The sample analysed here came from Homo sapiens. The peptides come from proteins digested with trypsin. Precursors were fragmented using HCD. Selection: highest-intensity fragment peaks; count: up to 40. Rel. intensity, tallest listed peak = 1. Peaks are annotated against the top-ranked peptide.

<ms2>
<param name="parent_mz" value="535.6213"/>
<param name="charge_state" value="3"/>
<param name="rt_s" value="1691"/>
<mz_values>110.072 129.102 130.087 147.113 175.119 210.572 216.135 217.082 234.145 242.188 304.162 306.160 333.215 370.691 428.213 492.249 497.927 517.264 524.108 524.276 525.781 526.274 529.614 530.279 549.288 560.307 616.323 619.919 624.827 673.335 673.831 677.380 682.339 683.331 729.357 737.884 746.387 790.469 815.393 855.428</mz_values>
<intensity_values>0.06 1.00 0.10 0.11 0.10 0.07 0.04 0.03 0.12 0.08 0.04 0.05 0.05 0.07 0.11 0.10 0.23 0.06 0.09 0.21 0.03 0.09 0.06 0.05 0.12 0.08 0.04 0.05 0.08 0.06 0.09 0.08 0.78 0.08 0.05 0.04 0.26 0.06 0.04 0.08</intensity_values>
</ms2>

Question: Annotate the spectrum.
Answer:
y1: 147.113
y2: 234.145
y3: 333.215
y5: 549.288
y6: 677.380
y7: 790.469
y10^2: 560.307
y11^2: 624.827
y12^2: 682.339
y13^2: 746.387
y13^3: 497.927
b2: 242.188
b7: 815.393
y1-H2O: 129.102
y1-NH3: 130.087
y2-H2O: 216.135
y12-H2O^2: 673.335
y12-NH3^2: 673.831
precursor-H2O^3: 529.614
internal SE: 217.082

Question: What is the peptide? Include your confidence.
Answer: LKDENSQLKSEVSK
Match confidence: firm